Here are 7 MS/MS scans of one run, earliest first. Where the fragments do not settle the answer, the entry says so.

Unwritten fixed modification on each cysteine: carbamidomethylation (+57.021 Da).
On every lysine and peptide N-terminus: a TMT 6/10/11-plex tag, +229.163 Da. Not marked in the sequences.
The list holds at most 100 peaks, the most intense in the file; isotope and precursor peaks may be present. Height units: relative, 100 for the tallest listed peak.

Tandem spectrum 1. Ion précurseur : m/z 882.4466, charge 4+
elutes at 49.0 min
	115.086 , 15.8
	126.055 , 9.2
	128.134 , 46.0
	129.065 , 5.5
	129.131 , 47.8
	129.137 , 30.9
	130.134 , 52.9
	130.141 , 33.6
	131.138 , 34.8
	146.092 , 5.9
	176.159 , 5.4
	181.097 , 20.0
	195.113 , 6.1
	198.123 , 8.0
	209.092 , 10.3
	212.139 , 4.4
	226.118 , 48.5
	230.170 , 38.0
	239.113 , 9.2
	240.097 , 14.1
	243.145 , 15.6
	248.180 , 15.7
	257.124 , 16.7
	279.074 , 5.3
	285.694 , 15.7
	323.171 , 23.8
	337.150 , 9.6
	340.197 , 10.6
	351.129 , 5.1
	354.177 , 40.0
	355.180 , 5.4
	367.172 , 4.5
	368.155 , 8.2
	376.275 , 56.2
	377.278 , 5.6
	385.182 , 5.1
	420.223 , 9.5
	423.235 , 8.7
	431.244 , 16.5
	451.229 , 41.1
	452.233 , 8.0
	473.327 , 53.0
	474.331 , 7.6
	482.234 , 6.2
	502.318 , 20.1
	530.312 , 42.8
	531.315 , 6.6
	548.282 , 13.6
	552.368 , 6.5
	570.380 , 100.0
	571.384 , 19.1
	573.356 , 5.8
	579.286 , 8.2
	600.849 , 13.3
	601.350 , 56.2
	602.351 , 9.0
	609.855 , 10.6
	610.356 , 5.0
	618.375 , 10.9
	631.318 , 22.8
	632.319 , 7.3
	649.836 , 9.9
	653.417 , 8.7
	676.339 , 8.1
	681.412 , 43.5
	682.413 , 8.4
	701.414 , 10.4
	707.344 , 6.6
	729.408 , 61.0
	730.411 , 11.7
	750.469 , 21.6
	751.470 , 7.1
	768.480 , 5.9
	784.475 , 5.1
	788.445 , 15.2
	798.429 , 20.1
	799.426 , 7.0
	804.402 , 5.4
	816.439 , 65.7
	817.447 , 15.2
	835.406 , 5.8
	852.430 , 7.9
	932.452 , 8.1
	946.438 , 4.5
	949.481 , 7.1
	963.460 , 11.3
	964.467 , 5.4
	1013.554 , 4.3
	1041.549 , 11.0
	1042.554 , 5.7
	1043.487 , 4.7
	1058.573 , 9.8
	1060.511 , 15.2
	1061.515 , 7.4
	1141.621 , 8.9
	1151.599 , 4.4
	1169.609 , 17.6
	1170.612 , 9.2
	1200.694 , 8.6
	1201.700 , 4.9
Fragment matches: 128.13 tag reporter, 129.13 tag reporter, 129.14 tag reporter, 130.13 tag reporter, 130.14 tag reporter, 131.14 tag reporter, 195.11 int(PP), 198.12 int(PQ-CO), 226.12 int(PQ), 230.17 whole tag, 257.12 int(QQ), 279.07 int(PT(+79.97)), 285.69 y3²⁺, 323.17 int(QPP), 354.18 int(PQQ), 355.18 int(PQQ)+i, 376.28 y1, 377.28 y1+i, 385.18 int(QQQ), 420.22 int(QPPP), 431.24 b3, 451.23 int(PQQP), 452.23 int(PQQP)+i, 473.33 y2, 474.33 y2+i, 482.23 int(PQQQ), 502.32 a4, 530.31 b4, 531.32 b4+i, 548.28 int(PQQPP), 552.37 y3-H2O, 570.38 y3, 571.38 y3+i, 573.36 a5, 579.29 int(PPQQQ), 600.85 y9-H3PO4²⁺, 601.35 b5, 602.35 b5+i, 649.84 y9²⁺, 653.42 y4-H3PO4, 676.34 int(PPPQQQ), 701.41 a6, 707.34 int(PPQQQQ), 729.41 b6, 730.41 b6+i, 750.47 y5-H3PO4, 751.47 y5-H3PO4+i, 788.45 a7, 798.43 b7-H2O, 799.43 b7-H2O+i, 816.44 b7, 817.45 b7+i, 1013.55 a9, 1041.55 b9, 1042.55 b9+i, 1141.62 a10, 1151.60 b10-H2O, 1169.61 b10, 1170.61 b10+i, 1200.69 y9-H3PO4, 1201.70 y9-H3PO4+i
Top hit: GSGVAQSPQQPPPQQQQQQPPQQPT(+79.97)PPK (fairly high)
Modifications: phosphorylation on T25; Formula: C144[13C]8H243N42[15N]2O50P; Precursor mass error: -5.6 ppm; Protein match: Phosphofurin acidic cluster sorting protein 1 (PACS1, Q6VY07)

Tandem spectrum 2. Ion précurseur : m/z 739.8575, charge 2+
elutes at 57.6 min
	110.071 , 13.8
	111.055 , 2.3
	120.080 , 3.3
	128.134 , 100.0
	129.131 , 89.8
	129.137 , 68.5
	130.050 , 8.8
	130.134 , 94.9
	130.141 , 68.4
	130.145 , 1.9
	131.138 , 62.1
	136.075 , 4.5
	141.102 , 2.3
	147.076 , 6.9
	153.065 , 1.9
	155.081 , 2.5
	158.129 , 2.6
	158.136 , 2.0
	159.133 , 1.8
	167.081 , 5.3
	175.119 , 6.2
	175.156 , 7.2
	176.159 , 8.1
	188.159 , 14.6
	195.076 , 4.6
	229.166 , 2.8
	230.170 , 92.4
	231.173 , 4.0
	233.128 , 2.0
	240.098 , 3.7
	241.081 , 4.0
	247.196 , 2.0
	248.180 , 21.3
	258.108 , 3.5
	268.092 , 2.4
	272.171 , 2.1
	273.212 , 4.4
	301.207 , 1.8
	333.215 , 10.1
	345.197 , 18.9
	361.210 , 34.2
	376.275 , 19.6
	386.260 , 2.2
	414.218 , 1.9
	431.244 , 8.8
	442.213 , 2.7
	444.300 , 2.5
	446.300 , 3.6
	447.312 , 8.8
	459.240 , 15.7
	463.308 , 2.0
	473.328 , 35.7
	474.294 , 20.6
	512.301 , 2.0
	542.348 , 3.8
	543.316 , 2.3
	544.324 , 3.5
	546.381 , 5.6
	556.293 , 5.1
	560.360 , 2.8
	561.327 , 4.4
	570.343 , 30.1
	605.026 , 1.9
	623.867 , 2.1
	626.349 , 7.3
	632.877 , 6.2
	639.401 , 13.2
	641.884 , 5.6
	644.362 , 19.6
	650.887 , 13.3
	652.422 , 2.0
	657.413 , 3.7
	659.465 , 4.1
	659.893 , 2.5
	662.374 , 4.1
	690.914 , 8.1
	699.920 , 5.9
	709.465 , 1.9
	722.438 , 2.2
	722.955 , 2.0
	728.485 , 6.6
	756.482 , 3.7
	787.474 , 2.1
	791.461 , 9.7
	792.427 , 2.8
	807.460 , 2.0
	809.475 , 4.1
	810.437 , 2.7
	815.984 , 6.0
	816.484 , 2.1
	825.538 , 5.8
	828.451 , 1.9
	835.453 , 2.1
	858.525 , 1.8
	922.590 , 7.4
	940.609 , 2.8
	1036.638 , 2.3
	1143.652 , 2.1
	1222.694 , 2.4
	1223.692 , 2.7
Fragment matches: 128.13 tag reporter, 129.13 tag reporter, 129.14 tag reporter, 130.13 tag reporter, 130.14 tag reporter, 130.15 tag reporter, 131.14 tag reporter, 230.17 whole tag, 231.17 whole tag+i, 333.22 a1, 361.21 b1, 376.28 y1, 446.30 a2, 473.33 y2, 474.29 b2, 542.35 y3-H3PO4, 543.32 b3-H2O, 561.33 b3, 639.40 y4-H3PO4, 644.36 b4-H3PO4
Top hit: MIST(+79.97)PS(+79.97)PK (fairly high)
Modifications: phosphorylation on T4 and phosphorylation on S6; Formula: C53[13C]8H107N11[15N]2O22P2S; Precursor mass error: -3.7 ppm; Protein match: Nuclear cap-binding protein subunit 3 (NCBP3, Q53F19)

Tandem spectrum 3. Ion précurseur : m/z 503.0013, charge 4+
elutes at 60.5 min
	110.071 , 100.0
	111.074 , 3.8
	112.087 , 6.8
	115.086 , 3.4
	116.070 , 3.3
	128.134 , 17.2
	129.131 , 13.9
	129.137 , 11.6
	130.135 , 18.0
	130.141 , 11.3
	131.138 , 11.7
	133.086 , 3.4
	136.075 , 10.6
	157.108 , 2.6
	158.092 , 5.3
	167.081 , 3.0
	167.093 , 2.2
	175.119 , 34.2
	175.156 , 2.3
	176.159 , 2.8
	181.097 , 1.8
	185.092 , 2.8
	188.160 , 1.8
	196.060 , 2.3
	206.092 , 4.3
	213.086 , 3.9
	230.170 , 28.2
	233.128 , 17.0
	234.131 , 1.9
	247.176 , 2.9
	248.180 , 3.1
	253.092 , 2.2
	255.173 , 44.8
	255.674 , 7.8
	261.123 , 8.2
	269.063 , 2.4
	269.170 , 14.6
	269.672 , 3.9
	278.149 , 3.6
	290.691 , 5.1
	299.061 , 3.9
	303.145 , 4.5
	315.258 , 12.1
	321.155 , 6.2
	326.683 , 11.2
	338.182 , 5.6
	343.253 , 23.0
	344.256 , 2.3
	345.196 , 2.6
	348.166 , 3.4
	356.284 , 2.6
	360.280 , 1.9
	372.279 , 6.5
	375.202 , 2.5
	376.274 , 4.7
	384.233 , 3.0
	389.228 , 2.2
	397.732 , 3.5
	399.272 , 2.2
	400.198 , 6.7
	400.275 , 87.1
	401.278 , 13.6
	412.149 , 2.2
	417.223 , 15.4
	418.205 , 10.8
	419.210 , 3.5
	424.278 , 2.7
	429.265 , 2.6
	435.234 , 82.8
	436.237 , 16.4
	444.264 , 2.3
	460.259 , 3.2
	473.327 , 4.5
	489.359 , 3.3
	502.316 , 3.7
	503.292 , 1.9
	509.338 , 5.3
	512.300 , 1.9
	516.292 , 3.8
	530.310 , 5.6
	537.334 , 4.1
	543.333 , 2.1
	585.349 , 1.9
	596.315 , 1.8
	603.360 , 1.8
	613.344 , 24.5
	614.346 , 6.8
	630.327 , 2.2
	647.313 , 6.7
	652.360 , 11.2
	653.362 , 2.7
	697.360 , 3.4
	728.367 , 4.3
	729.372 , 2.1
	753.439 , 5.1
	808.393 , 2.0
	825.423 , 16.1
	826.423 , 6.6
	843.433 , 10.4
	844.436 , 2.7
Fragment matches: 110.07 imm(H), 111.07 imm(H)+i, 112.09 imm(R-NH3), 128.13 tag reporter, 129.13 tag reporter, 129.14 tag reporter, 130.14 tag reporter, 130.14 tag reporter, 131.14 tag reporter, 136.08 imm(Y), 157.11 y1-H2O, 158.09 y1-NH3, 175.12 y1, 185.09 int(DP-CO), 213.09 int(DP), 230.17 whole tag, 233.13 int(PY-CO), 234.13 int(PY-CO)+i, 253.09 int(HD), 261.12 int(PY), 269.17 b3²⁺, 269.67 b3²⁺+i, 315.26 a1, 321.16 y2-NH3, 326.68 b4²⁺, 338.18 y2, 343.25 b1, 344.26 b1+i, 372.28 a2, 400.28 b2, 401.28 b2+i, 417.22 y3-H2O, 418.21 y3-NH3, 419.21 y3-NH3+i, 435.23 y3, 436.24 y3+i, 509.34 a3, 530.31 int(PYRL), 537.33 b3, 630.33 y10-H3PO4²⁺, 647.31 y5, 652.36 b4, 653.36 b4+i, 843.43 y7-H3PO4, 844.44 y7-H3PO4+i
Top hit: LGHDPYRLT(+79.97)PDPYR (high)
Modifications: phosphorylation on T9; Formula: C85[13C]4H135N23[15N]O27P; Precursor mass error: -0.5 ppm; Protein match: Protein SON (SON, P18583)

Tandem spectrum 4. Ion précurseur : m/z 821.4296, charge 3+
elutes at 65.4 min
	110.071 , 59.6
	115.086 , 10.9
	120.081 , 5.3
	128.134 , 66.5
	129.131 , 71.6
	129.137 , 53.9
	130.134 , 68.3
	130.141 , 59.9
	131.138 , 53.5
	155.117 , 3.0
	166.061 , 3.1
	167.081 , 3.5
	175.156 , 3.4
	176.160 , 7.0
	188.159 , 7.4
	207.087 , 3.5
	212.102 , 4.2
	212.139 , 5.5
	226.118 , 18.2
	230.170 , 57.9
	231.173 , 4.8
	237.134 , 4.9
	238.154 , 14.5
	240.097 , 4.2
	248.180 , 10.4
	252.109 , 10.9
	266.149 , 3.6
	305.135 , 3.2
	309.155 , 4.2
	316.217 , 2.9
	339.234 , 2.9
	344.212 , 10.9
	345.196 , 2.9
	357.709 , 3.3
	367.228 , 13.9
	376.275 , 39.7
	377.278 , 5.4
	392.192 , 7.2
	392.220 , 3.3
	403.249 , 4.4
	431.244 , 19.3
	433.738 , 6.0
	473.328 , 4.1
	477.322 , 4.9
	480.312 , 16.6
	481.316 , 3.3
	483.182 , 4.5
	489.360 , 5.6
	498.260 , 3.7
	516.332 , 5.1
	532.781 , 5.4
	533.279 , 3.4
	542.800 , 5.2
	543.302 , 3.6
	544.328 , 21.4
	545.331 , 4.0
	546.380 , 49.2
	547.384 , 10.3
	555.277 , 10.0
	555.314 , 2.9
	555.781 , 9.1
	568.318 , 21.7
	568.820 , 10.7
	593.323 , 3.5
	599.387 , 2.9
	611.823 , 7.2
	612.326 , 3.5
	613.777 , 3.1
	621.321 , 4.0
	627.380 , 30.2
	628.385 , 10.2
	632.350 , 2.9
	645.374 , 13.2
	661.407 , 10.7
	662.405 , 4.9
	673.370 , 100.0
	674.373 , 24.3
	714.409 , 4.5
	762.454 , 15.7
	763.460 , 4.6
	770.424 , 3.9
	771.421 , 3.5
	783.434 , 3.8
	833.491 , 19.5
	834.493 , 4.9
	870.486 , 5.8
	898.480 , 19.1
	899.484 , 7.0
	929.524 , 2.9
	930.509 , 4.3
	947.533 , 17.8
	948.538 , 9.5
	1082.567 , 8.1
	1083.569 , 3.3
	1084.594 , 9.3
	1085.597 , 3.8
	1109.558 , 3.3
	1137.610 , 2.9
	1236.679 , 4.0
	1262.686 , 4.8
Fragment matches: 110.07 imm(H), 128.13 tag reporter, 129.13 tag reporter, 129.14 tag reporter, 130.13 tag reporter, 130.14 tag reporter, 131.14 tag reporter, 226.12 int(PQ), 230.17 whole tag, 231.17 whole tag+i, 237.13 int(VH), 252.11 int(HN), 316.22 a1, 344.21 b1, 376.28 y1, 377.28 y1+i, 403.25 a2, 431.24 b2, 489.36 y2, 516.33 a3, 542.80 y8²⁺, 543.30 y8²⁺+i, 544.33 b3, 545.33 b3+i, 546.38 y3, 547.38 y3+i, 645.37 a4, 661.41 y4, 662.41 y4+i, 673.37 b4, 674.37 b4+i, 762.45 y5, 763.46 y5+i, 770.42 b5, 771.42 b5+i, 833.49 y6, 834.49 y6+i, 870.49 a6, 898.48 b6, 899.48 b6+i, 929.52 y7-H2O, 930.51 y7-NH3, 947.53 y7, 948.54 y7+i, 1082.57 b8-H3PO4, 1083.57 b8-H3PO4+i, 1084.59 y8, 1085.60 y8+i
Top hit: NSLEPQTT(+79.97)VVHNATDGIK (fairly high); else NSLEPQT(+79.97)TVVHNATDGIK (very low)
Modifications: phosphorylation on T8; Formula: C97[13C]8H175N26[15N]2O37P; Precursor mass error: +2.0 ppm; Protein match: Isoform 9 of Calcium/calmodulin-dependent protein kinase type II subunit gamma (CAMK2G, Q13555-9)

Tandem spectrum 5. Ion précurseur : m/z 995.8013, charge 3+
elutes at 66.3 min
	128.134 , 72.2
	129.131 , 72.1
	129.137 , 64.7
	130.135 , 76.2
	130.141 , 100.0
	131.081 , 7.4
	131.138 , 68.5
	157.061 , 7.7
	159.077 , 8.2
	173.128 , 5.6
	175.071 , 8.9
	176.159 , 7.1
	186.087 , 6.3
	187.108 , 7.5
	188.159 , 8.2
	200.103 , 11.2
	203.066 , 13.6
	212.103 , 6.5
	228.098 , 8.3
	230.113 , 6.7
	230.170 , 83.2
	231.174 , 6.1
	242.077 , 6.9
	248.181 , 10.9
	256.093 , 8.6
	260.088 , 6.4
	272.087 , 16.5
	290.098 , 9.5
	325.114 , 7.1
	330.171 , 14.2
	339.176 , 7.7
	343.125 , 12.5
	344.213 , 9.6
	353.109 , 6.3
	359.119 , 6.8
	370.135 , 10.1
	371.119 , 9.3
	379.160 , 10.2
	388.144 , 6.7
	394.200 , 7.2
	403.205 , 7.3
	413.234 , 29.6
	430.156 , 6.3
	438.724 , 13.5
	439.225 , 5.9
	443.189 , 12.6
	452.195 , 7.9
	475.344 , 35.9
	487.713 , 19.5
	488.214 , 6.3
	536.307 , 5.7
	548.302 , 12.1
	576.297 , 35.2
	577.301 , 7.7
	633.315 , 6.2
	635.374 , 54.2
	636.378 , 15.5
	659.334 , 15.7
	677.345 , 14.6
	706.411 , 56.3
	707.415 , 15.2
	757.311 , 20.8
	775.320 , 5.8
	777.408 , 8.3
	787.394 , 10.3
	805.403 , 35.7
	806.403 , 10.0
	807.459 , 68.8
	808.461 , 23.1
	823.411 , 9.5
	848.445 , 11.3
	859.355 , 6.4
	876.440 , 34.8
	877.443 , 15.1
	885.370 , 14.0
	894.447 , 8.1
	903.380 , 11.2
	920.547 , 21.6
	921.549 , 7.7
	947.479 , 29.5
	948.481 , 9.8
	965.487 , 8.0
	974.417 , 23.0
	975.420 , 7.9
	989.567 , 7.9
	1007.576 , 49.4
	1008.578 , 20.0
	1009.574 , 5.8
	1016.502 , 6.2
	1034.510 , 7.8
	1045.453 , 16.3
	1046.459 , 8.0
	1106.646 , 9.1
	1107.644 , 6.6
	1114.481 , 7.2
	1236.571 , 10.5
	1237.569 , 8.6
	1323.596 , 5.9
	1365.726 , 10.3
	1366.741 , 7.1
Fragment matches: 128.13 tag reporter, 129.13 tag reporter, 129.14 tag reporter, 130.14 tag reporter, 130.14 tag reporter, 131.08 int(AS-CO), 131.14 tag reporter, 157.06 int(SS-H2O), 159.08 int(AS), 175.07 int(SS), 186.09 int(QG), 187.11 int(VS), 200.10 int(QA), 203.07 int(SD), 212.10 int(TQ-H2O), 230.11 int(TQ), 230.17 whole tag, 231.17 whole tag+i, 242.08 int(GSD-H2O), 260.09 int(GSD), 272.09 int(SSD-H2O), 290.10 int(SSD), 344.21 b2, 388.14 int(QGSD), 413.23 b3-H3PO4, 475.34 y2, 576.30 b4-H3PO4, 577.30 b4-H3PO4+i, 635.37 y3, 636.38 y3+i, 677.35 b5-H3PO4, 706.41 y4, 707.42 y4+i, 757.31 b5-H2O, 775.32 b5, 805.40 b6-H3PO4, 806.40 b6-H3PO4+i, 807.46 y5, 808.46 y5+i, 876.44 b7-H3PO4, 877.44 b7-H3PO4+i, 885.37 b6-H2O, 903.38 b6, 920.55 y6, 921.55 y6+i, 947.48 b8-H3PO4, 948.48 b8-H3PO4+i, 974.42 b7, 975.42 b7+i, 989.57 y7-H2O, 1007.58 y7, 1008.58 y7+i, 1009.57 y7+2i, 1034.51 b9-H3PO4, 1045.45 b8, 1046.46 b8+i, 1106.65 y8, 1107.64 y8+i, 1114.48 b9-H2O, 1236.57 b11-H3PO4, 1237.57 b11-H3PO4+i, 1323.60 b12-H3PO4, 1365.73 y11, 1366.74 y11+i
Top hit: GGS(+79.97)YTQAASSDSAQGSDVSLTACKV (high)
Modifications: phosphorylation on S3; Formula: C114[13C]8H200N31[15N]2O49PS; Precursor mass error: -0.6 ppm; Protein match: HLA class I histocompatibility antigen, A alpha chain (HLA-A, P04439)

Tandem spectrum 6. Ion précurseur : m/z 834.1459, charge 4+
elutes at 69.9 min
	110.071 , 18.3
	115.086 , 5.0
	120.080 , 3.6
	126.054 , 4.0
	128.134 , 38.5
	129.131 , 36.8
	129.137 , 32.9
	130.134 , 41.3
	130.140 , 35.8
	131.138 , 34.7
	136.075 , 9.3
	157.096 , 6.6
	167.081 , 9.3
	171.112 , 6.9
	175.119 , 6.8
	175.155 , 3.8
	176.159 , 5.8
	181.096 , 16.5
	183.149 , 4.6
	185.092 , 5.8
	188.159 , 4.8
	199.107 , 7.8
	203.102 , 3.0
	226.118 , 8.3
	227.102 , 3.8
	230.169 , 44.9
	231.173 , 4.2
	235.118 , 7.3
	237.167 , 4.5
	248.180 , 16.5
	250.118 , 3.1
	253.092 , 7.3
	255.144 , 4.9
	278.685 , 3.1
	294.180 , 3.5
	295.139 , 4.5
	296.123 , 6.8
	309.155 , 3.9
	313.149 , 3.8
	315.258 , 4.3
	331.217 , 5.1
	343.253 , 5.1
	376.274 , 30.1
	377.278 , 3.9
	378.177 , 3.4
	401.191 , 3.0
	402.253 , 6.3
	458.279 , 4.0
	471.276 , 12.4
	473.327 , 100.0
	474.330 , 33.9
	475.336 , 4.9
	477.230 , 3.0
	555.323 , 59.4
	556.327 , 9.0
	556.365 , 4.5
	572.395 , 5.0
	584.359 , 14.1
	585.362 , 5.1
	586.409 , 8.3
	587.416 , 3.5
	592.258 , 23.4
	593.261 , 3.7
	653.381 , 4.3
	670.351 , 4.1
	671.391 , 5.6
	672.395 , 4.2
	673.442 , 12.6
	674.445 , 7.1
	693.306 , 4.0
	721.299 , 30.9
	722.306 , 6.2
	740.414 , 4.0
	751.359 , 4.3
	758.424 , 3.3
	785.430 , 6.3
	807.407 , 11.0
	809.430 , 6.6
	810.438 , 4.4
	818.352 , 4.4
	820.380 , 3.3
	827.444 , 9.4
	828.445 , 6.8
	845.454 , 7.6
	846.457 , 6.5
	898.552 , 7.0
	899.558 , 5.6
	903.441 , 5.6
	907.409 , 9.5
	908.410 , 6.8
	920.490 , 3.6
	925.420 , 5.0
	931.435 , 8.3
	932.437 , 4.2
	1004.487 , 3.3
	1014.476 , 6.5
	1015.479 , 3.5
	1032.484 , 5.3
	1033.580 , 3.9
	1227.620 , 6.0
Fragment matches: 110.07 imm(H), 128.13 tag reporter, 129.13 tag reporter, 129.14 tag reporter, 130.13 tag reporter, 130.14 tag reporter, 131.14 tag reporter, 175.12 y1, 230.17 whole tag, 231.17 whole tag+i, 255.14 y2-NH3, 477.23 b2, 555.32 y5, 556.33 y5+i, 592.26 b3, 593.26 b3+i, 670.35 y6, 693.31 a4, 721.30 b4, 722.31 b4+i, 807.41 y7, 818.35 b5, 903.44 a6, 920.49 y8, 931.44 b6, 932.44 b6+i, 1004.49 a7, 1014.48 b7-H2O, 1015.48 b7-H2O+i, 1032.48 b7, 1033.58 y9
Top hit: SCDEPLTPPPHS(+79.97)PTSM(+15.99)LQLIHDPVSPR (medium); else SCDEPLTPPPHSPTS(+79.97)M(+15.99)LQLIHDPVSPR (very low); else SCDEPLTPPPHSPT(+79.97)SM(+15.99)LQLIHDPVSPR (very low)
Protein match: Lysine-specific demethylase 2A (KDM2A, Q9Y2K7)

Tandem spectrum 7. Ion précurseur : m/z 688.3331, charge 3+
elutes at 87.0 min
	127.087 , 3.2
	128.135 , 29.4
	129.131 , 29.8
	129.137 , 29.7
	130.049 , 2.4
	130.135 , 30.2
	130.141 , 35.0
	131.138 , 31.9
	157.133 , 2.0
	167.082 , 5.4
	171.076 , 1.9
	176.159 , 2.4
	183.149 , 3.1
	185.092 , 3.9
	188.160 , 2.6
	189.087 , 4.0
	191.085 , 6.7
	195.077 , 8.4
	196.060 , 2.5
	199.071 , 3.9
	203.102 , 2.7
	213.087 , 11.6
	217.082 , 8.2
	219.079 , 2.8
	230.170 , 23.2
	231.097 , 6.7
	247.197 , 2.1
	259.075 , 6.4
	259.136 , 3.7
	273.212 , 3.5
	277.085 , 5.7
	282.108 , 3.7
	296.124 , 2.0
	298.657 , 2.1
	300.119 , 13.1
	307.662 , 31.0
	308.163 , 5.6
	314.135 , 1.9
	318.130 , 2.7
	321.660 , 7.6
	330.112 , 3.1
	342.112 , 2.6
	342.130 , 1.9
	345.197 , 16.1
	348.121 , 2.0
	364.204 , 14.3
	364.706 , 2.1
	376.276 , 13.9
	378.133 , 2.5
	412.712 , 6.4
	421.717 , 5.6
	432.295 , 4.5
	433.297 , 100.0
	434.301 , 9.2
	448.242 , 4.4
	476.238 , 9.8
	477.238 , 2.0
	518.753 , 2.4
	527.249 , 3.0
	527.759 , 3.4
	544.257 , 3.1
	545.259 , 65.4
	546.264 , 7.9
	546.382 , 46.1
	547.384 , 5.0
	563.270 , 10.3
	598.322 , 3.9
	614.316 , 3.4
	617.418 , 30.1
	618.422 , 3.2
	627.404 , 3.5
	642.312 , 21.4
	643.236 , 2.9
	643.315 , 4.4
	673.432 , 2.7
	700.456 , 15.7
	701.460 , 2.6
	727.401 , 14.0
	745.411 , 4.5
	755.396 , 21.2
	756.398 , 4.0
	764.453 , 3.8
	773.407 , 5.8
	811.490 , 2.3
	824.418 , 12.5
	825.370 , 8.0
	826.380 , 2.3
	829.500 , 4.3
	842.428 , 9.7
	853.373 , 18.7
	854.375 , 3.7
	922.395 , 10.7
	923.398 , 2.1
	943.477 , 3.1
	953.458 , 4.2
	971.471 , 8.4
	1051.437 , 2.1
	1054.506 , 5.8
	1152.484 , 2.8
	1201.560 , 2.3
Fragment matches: 128.14 tag reporter, 129.13 tag reporter, 129.14 tag reporter, 130.14 tag reporter, 130.14 tag reporter, 131.14 tag reporter, 189.09 int(SE-CO), 191.09 int(M(+15.99)A-CO), 199.07 int(SE-H2O), 203.10 int(ET-CO), 213.09 int(ET-H2O), 217.08 int(SE), 219.08 int(M(+15.99)A), 230.17 whole tag, 231.10 int(ET), 259.08 int(EM(+15.99)-H2O), 277.09 int(EM(+15.99)), 300.12 int(SET-H2O), 318.13 int(SET), 330.11 int(EM(+15.99)A-H2O), 345.20 b1, 348.12 int(EM(+15.99)A), 376.28 y1, 378.13 int(TEM(+15.99)), 433.30 y2, 434.30 y2+i, 448.24 a2, 476.24 b2, 477.24 b2+i, 545.26 b3-H3PO4, 546.26 b3-H3PO4+i, 546.38 y3, 547.38 y3+i, 617.42 y4, 618.42 y4+i, 642.31 b4-H3PO4, 643.24 b3, 643.32 b4-H3PO4+i, 700.46 y5-CH4SO, 701.46 y5-CH4SO+i, 755.40 b5-H3PO4, 756.40 b5-H3PO4+i, 764.45 y5, 829.50 y6-CH4SO, 842.43 b6-H3PO4, 853.37 b5, 854.38 b5+i, 922.40 b6-H2O, 923.40 b6-H2O+i, 971.47 b7-H3PO4, 1051.44 b7-H2O, 1152.48 b8-H2O, 1201.56 b9-H3PO4
Top hit: DMS(+79.97)PLSETEM(+15.99)ALGK (high)
Modifications: phosphorylation on S3 and oxidation on M10; Formula: C78[13C]8H146N17[15N]2O32PS2; Precursor mass error: +0.3 ppm; Protein match: Microtubule-associated protein 4 (MAP4, P27816)

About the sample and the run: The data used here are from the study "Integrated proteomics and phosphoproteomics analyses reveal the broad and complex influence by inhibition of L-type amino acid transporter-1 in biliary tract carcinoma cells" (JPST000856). Sample source (organism): Homo sapiens. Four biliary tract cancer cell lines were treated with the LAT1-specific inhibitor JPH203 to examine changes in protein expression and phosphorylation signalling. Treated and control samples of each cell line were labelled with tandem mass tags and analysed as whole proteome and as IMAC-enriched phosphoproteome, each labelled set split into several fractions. Sample details: strain: KKU-213; material: biliary tract cancer cells; extract: IMAC phosphopeptide enrichment. Digested with trypsin. These spectra were measured on Q Exactive.